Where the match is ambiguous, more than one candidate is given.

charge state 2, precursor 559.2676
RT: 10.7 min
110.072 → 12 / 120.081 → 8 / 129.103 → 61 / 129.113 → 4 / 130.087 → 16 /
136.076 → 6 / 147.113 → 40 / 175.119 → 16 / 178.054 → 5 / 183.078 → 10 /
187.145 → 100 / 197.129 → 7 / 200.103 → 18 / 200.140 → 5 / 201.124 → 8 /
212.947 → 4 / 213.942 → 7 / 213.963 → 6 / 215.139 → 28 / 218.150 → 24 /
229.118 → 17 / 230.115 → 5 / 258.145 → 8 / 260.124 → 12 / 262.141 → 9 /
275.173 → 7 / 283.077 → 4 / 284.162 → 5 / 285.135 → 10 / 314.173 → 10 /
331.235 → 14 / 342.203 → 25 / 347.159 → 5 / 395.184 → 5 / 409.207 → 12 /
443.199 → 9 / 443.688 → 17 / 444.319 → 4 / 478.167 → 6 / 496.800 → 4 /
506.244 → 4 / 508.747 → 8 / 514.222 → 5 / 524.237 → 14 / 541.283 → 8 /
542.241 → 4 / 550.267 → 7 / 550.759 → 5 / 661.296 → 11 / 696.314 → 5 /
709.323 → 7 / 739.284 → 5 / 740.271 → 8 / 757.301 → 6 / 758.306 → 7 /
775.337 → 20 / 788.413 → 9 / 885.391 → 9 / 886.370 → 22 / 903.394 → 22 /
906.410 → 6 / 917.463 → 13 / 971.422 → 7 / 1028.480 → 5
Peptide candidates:
1. TLQNHDFDK - almost certain
Molecular formula: C48H72N14O17
Protein's organism: Danio rerio
Observed mass: 1116.521 Da
Order taken from the database: none
Matched peaks: y1 = 147.113; y2 = 262.141; y3 = 409.207; y4 = 524.237; y5 = 661.296; y6 = 775.337; y7 = 903.394; y8^2 = 508.747; b2 = 215.139; b6 = 709.323; b8 = 971.422; y1-H2O = 129.103; y1-NH3 = 130.087; y6-NH3 = 758.306; y7-H2O = 885.391; y7-NH3 = 886.370; y7-H2O^2 = 443.199; y7-NH3^2 = 443.688; b2-H2O = 197.129; a2 = 187.145; precursor-H2O^2 = 550.267; precursor-NH3^2 = 550.759; H immonium = 110.072; F immonium = 120.081

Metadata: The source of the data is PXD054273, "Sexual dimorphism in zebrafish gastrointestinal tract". Sample origin: Danio rerio. Conditions of this sample: material: gastrointestinal tract. For digestion, trypsin was used. Spectra were acquired by HCD fragmentation; the instrument was Q Exactive HF.